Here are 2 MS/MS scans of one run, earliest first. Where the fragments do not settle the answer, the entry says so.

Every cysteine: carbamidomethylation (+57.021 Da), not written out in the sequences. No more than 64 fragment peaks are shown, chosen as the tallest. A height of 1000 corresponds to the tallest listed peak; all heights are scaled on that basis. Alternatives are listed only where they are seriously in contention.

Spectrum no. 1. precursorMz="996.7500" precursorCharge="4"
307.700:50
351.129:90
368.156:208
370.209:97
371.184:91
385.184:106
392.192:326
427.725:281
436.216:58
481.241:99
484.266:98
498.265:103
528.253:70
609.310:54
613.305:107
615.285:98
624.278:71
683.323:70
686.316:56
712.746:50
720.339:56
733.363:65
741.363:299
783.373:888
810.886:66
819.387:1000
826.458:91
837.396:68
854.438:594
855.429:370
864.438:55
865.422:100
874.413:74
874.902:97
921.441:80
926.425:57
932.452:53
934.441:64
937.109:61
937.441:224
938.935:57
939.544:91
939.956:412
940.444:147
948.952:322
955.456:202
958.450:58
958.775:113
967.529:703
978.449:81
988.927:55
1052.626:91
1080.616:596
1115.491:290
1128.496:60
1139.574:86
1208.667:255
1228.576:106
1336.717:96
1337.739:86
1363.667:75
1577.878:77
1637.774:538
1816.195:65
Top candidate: RAQQEQLLLQKQLQQQQQQPPSQLCTAPASSHER via the M+1 peak (15%); else RAQQEQLLLQKQLQQQQQQ[Deamidated]PPSQLCTAPASSHER (10%); else RAQQEQLLLQKQ[Deamidated]LQQQQQQPPSQLCTAPASSHER (10%); else RAQQEQLLLQKQLQ[Deamidated]QQQQQPPSQLCTAPASSHER (10%)
Assignments under the best match:
370.209,QLQ internal
371.184,b6++
385.184,QQQ internal
392.192,y7++
427.725,b7++
484.266,b4+
498.265,QLQQ internal
528.253,y4+
613.305,b5+
615.285,y5+
686.316,y6+
741.363,b6+
783.373,y7+
810.886,y15-NH3++
819.387,y15++
826.458,a7+
837.396,y8-NH3+
854.438,b7+
874.413,y16-H2O++
874.902,y16-NH3++
937.441,y9-H2O+
938.935,y17-NH3++
955.456,y9+
967.529,b8+
1052.626,a9+
1080.616,b9+
1115.491,y10+
1208.667,b10+
1228.576,y11+
1637.774,y15+

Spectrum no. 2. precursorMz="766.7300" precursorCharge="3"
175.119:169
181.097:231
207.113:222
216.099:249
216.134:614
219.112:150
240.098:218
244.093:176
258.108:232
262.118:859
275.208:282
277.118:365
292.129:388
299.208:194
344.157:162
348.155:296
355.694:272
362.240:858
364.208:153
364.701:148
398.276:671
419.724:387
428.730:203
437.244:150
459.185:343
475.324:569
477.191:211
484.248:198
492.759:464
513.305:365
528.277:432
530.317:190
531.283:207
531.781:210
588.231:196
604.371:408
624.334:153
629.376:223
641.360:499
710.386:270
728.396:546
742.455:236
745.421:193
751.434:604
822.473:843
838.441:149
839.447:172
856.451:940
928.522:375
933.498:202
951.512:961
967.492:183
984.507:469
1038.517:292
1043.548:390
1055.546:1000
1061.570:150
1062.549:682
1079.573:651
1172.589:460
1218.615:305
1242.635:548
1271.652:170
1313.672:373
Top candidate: KGIVDQSQQAYQEAFEISKK via the M+1 peak (90%)
Assignments:
216.099,QS internal
216.134,SK internal
219.112,AF internal
240.098,QE-H2O internal
244.093,DQ internal
258.108,QE internal
275.208,y2+
277.118,FE internal
292.129,YQ internal
299.208,b3+
344.157,QSQ internal
348.155,EAF internal
355.694,b7-H2O++
362.240,y3+
364.701,b7++
398.276,b4+
419.724,b8-H2O++
428.730,b8++
459.185,DQSQ internal
475.324,y4+
484.248,b9-NH3++
492.759,b9++
513.305,b5+
528.277,b10++
531.283,y9-H2O++
531.781,y9-NH3++
604.371,y5+
624.334,b6-NH3+
641.360,b6+
710.386,b7-H2O+
728.396,b7+
751.434,y6+
822.473,y7+
838.441,b8-H2O+
839.447,b8-H2O+ isotope
856.451,b8+
933.498,y8-H2O+
951.512,y8+
967.492,b9-NH3+
984.507,b9+
1038.517,b10-NH3+
1055.546,b10+
1061.570,y9-H2O+
1062.549,y9-NH3+
1079.573,y9+
1218.615,b11+
1242.635,y10+
1313.672,y11+

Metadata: organism=Homo sapiens. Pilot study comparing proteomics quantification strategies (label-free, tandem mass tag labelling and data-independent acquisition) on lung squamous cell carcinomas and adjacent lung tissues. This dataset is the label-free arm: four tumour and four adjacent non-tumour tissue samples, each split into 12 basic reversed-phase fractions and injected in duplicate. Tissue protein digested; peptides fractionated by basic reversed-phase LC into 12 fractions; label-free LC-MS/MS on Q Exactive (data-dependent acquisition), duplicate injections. Sample conditions: material: lung tissue; clinical group: lung squamous cell carcinoma tumor; method: label-free LC-MS/MS, Q Exactive, basic reversed-phase fractionation; fraction: bRPLC fraction 08. Digestion of the proteins employed trypsin. Fragmented by HCD.